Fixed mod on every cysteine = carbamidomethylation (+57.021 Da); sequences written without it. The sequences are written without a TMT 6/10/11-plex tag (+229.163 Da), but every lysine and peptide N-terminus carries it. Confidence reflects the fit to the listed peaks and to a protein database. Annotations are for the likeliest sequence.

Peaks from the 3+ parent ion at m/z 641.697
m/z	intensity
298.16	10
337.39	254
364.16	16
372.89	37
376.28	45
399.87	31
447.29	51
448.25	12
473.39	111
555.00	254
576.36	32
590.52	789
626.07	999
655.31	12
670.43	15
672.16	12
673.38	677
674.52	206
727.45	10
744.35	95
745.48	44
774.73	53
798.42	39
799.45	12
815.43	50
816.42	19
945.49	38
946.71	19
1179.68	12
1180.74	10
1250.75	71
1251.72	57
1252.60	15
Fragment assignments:
  376.28 y1 +K
  447.29 y2 +A
  576.36 y3 +E
  673.38 y4 +P
  337.39 y4²⁺
  744.35 y5 +A
  372.89 y5²⁺
  815.43 y6 +A
  670.43 b5
  727.45 b6 +G
  399.87 b7²⁺ +A
  945.49 b8 +F
  473.39 b8²⁺
  555.00 b9²⁺ +Y
  1179.68 b10 +A
  590.52 b10²⁺
  1250.75 b11 +A
  626.07 b11²⁺
  448.25 y2 13C
  745.48 y5 13C
  816.42 y6 13C
  1180.74 b10 13C
  1251.72 b11 13C
Suggested sequence: QAAAVGAFYAAPEAK, probability 0.99
Modified residues: only the fixed ones
Cleavages seen: 10 of 14
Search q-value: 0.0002
Protein match: Multisubstrate pseudouridine synthase 7 (PAPYR_1242, A0ABQ8USG0)
Protein positions: 711-725
Organism: Paratrimastix pyriformis
Order taken from the database: Q1-V5

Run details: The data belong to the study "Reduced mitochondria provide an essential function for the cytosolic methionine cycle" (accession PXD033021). The origin of the sample is Paratrimastix pyriformis. Recorded for this sample: material: cells; tmt channels: differential centrifugation subcellular fractions (LOPIT). The peptides come from proteins digested with trypsin. Setup: Orbitrap Fusion, CID. Fragment tolerance: 0.5 m/z.